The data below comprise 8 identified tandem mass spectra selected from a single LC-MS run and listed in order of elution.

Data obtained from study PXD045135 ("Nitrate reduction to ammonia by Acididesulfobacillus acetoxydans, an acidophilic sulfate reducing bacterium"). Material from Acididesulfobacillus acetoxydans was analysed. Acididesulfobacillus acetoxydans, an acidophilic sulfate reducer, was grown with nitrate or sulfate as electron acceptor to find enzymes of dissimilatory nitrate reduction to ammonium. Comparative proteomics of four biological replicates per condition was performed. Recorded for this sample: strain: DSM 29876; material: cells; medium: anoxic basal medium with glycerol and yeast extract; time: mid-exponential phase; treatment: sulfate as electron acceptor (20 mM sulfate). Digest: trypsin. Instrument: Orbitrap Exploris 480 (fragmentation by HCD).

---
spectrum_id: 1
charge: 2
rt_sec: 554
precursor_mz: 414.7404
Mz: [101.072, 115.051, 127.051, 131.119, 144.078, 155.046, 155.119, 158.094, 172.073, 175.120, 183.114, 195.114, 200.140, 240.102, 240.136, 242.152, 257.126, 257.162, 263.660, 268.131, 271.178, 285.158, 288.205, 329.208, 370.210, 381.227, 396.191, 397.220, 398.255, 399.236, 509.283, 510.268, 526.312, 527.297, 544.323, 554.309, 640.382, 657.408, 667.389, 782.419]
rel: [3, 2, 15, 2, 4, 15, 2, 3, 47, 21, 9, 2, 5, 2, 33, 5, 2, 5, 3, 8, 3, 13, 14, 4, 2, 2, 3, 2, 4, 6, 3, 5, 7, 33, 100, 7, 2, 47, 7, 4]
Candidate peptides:
1. GNIQQLR (prob. 95%)
Mass error: +5.9 ppm | Protein match: DNA-directed RNA polymerase subunit beta' (rpoC, A0A8S0WLQ8) | Protein positions: 703-709 | Species: Acididesulfobacillus acetoxydans
Peak annotations: 175.120 (y1) | 288.205 (y2) | 544.323 (y4) | 657.408 (y5) | 329.208 (y5(2+)) | 172.073 (b2) | 285.158 (b3) | 158.094 (y1-17) | 271.178 (y2-17) | 398.255 (y3-18) | 399.236 (y3-17) | 526.312 (y4-18) | 527.297 (y4-17) | 640.382 (y5-17) | 155.046 (b2-17) | 268.131 (b3-17) | 396.191 (b4-17) | 144.078 (a2) | 257.162 (a3) | 242.152 (int. IQ) | 257.126 (int. QQ) | 370.210 (int. IQQ) | 101.072 (imm. Q)

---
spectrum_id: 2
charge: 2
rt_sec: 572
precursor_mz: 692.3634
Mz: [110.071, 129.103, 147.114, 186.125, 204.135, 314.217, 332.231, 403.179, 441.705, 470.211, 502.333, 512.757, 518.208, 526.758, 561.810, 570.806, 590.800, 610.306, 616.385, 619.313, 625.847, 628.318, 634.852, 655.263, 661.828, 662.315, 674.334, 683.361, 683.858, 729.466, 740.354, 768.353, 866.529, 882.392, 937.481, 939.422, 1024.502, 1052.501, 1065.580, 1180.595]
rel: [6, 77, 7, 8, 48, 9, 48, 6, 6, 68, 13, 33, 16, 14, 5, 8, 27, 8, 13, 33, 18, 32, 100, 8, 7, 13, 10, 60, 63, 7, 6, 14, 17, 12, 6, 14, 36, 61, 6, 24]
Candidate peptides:
1. DMRDHLNGIKGK (prob. 99%)
Mass error: +2.4 ppm | Protein match: CRISPR-associated protein APE2256 (DEACI_0431, A0A8S0WQR9) | Protein positions: 22-33 | Species: Acididesulfobacillus acetoxydans
Peak annotations: 147.114 (y1) | 204.135 (y2) | 332.231 (y3) | 502.333 (y5) | 616.385 (y6) | 729.466 (y7) | 866.529 (y8) | 634.852 (y11(2+)) | 403.179 (b3) | 518.208 (b4) | 655.263 (b5) | 768.353 (b6) | 882.392 (b7) | 441.705 (b7(2+)) | 939.422 (b8) | 470.211 (b8(2+)) | 1052.501 (b9) | 526.758 (b9(2+)) | 1180.595 (b10) | 590.800 (b10(2+)) | 619.313 (b11(2+)) | 129.103 (y1-18) | 186.125 (y2-18) | 625.847 (y11-18(2+)) | 610.306 (b11-18(2+)) | 740.354 (a6) | 1024.502 (a9) | 683.361 (parent-18(2+)) | 683.858 (parent-17(2+)) | 110.071 (imm. H)

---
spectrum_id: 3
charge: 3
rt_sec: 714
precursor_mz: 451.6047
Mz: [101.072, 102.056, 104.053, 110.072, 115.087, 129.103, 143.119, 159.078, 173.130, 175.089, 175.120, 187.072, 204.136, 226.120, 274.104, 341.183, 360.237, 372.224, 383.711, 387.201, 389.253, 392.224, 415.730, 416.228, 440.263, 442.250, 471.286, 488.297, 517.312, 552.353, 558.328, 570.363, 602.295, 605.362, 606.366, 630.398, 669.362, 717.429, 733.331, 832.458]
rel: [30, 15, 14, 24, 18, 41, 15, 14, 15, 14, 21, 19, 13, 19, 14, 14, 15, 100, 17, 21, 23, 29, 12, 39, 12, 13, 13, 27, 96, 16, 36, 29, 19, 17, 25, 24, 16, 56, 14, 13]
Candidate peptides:
1. KIGIGTPQSVPAGK (prob. 90%)
Mass error: +7.3 ppm | Protein match: Molybdate-binding periplasmic protein (DEACI_0084, A0A8S0WDQ9) | Protein positions: 157-170 | Species: Acididesulfobacillus acetoxydans
Peak annotations: 204.136 (y2) | 372.224 (y4) | 471.286 (y5) | 558.328 (y6) | 392.224 (y8(2+)) | 570.363 (b6) | 129.103 (y1-18) | 669.362 (y7-17) | 383.711 (y8-17(2+)) | 552.353 (b6-18) | 226.120 (int. PAG) | 101.072 (imm. Q)
Likely also present: ADSIQITR, 2+, precursor 452.25. Ions: 175.120 (y1) | 187.072 (b2) | 274.104 (b3) | 389.253 (y3) | 517.312 (y4) | 630.398 (y5) | 717.429 (y6) | 832.458 (y7)

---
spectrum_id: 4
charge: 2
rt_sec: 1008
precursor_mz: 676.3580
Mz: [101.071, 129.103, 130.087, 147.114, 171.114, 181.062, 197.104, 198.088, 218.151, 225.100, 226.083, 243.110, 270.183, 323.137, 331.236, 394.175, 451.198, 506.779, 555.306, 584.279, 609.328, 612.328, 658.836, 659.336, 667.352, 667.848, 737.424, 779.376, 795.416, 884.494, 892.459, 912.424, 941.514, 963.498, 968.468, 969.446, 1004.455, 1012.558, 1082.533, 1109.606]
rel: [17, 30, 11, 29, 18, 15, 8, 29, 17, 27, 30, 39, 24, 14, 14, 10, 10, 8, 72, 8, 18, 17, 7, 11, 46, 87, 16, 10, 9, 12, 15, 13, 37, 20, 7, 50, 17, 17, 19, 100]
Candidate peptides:
1. QNPAGFKYDLAK (prob. 99%)
Mass error: +6.1 ppm | Protein match: Heme-binding protein A (DEACI_0294, A0A8S0W1P5) | Protein positions: 380-391 | Species: Acididesulfobacillus acetoxydans
Peak annotations: 147.114 (y1) | 218.151 (y2) | 331.236 (y3) | 609.328 (y5) | 737.424 (y6) | 884.494 (y7) | 941.514 (y8) | 1012.558 (y9) | 506.779 (y9(2+)) | 1109.606 (y10) | 555.306 (y10(2+)) | 612.328 (y11(2+)) | 243.110 (b2) | 129.103 (y1-18) | 130.087 (y1-17) | 225.100 (b2-18) | 226.083 (b2-17) | 323.137 (b3-17) | 394.175 (b4-17) | 451.198 (b5-17) | 1004.455 (b9-17) | 101.071 (a1) | 667.352 (parent-18(2+)) | 667.848 (parent-17(2+))

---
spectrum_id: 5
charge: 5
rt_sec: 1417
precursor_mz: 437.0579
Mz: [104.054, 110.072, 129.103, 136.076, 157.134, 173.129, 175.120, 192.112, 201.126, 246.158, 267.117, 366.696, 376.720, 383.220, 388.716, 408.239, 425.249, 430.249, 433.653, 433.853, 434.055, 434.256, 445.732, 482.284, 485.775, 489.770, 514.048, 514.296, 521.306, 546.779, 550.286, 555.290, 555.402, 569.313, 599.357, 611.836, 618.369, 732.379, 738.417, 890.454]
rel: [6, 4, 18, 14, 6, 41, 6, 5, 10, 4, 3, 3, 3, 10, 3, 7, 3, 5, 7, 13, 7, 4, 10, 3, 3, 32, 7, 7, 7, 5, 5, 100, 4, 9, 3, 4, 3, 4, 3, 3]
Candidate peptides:
1. KLELREPIKALGTYSVHAR (prob. 90%)
Mass error: +4.6 ppm | Protein match: Large ribosomal subunit protein bL9 (rplI, A0A8S0Y1P9) | Protein positions: 114-132 | Species: Acididesulfobacillus acetoxydans
Peak annotations: 175.120 (y1) | 246.158 (y2) | 383.220 (y3) | 192.112 (y3(2+)) | 482.284 (y4) | 569.313 (y5) | 732.379 (y6) | 366.696 (y6(2+)) | 890.454 (y8) | 445.732 (y8(2+)) | 376.720 (b6-17(2+)) | 425.249 (b7-17(2+)) | 433.653 (parent-17(5+)) | 110.072 (imm. H) | 136.076 (imm. Y) | 433.853 (parent-17(5+) 13C) | 434.055 (parent-17(5+) 13C2) | 434.256 (parent-17(5+) 13C3)

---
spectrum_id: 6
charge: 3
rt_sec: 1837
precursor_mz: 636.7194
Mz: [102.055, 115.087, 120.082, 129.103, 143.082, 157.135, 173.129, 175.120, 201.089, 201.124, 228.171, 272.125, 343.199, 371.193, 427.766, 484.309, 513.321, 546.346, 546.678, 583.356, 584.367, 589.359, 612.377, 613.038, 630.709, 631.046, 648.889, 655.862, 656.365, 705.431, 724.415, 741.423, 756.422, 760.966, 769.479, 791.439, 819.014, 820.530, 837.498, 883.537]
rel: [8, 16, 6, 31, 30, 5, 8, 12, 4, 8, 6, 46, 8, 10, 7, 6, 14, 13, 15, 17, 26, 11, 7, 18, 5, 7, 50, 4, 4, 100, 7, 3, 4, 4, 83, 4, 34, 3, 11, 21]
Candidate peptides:
1. AAEVKLESILPERLLAR (prob. 99%)
Mass error: +8.4 ppm | Protein match: GTP cyclohydrolase 1 type 2 homolog (DEACI_4038, A0A8S0Y4T4) | Protein positions: 204-220 | Species: Acididesulfobacillus acetoxydans
Peak annotations: 175.120 (y1) | 427.766 (y7(2+)) | 484.309 (y8(2+)) | 584.367 (y10(2+)) | 648.889 (y11(2+)) | 705.431 (y12(2+)) | 769.479 (y13(2+)) | 819.014 (y14(2+)) | 546.346 (y14(3+)) | 883.537 (y15(2+)) | 589.359 (y15(3+)) | 613.038 (y16(3+)) | 143.082 (b2) | 272.125 (b3) | 371.193 (b4) | 612.377 (b6) | 741.423 (b7) | 837.498 (y7-17) | 760.966 (y13-17(2+)) | 115.087 (a2) | 343.199 (a4) | 630.709 (parent-18(3+)) | 631.046 (parent-17(3+)) | 173.129 (int. SI-28) | 201.089 (int. AE) | 201.124 (int. SI) | 228.171 (int. VK) | 102.055 (imm. E) | 546.678 (y14(3+) 13C)

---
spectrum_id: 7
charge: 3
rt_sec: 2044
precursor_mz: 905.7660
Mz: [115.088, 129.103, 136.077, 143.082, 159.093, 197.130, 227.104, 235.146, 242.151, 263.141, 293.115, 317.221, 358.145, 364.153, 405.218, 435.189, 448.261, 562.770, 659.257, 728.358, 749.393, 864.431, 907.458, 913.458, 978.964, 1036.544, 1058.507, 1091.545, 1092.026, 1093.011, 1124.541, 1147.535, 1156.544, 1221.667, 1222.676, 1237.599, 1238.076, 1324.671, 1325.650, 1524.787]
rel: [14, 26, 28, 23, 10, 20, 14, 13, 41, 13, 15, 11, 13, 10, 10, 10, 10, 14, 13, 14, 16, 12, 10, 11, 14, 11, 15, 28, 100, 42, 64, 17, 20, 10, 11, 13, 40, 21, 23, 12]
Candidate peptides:
1. AAVYEPEMWDAKSLPYDTAEMGLK (prob. 90%)
Mass error: +5.7 ppm | Protein match: Electron transfer flavoprotein small subunit (DEACI_2541, A0A8S0WZA0) | Protein positions: 199-222 | Species: Acididesulfobacillus acetoxydans
Peak annotations: 317.221 (y3) | 448.261 (y4) | 749.393 (y7) | 864.431 (y8) | 1124.541 (y10) | 562.770 (y10(2+)) | 1237.599 (y11) | 1324.671 (y12) | 143.082 (b2) | 242.151 (b3) | 405.218 (b4) | 129.103 (y1-18) | 1147.535 (y20-17(2+)) | 115.088 (a2) | 358.145 (int. PEM) | 659.257 (int. PEMWD) | 136.077 (imm. Y) | 159.093 (imm. W)

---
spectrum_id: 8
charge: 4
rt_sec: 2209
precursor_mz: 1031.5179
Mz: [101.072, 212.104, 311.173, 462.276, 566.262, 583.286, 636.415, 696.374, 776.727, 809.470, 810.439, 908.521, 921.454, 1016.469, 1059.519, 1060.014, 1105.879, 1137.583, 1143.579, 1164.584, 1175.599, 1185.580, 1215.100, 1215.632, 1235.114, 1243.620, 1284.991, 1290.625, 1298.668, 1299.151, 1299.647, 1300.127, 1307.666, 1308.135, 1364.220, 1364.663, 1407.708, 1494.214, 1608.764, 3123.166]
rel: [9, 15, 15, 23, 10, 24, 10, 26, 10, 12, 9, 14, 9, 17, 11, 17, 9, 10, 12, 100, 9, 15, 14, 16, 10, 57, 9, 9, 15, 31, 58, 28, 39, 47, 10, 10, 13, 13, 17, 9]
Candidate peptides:
1. ASNPNVILVDNGDSIQGTPLSYYYDKIDTKSEYPFAK (prob. 90%)
Mass error: +7.6 ppm | Protein match: Bacterial capsule synthesis protein PGA_cap YfkN (DEACI_0585, A0A8S0WNU7) | Protein positions: 583-619 | Species: Acididesulfobacillus acetoxydans
Peak annotations: 462.276 (y4) | 1185.580 (y10) | 1298.668 (y11) | 1059.519 (y17(2+)) | 1164.584 (y19(2+)) | 776.727 (y19(3+)) | 1215.100 (y20(2+)) | 1243.620 (y21(2+)) | 1307.666 (y22(2+)) | 1407.708 (y24(2+)) | 583.286 (b6) | 696.374 (b7) | 809.470 (b8) | 908.521 (b9) | 1137.583 (b11) | 1235.114 (y21-17(2+)) | 1299.151 (y22-17(2+)) | 566.262 (b6-17) | 212.104 (int. NP) | 311.173 (int. PNV) | 636.415 (int. PNVILV) | 101.072 (imm. Q) | 1060.014 (y17(2+) 13C) | 1299.647 (y22-17(2+) 13C)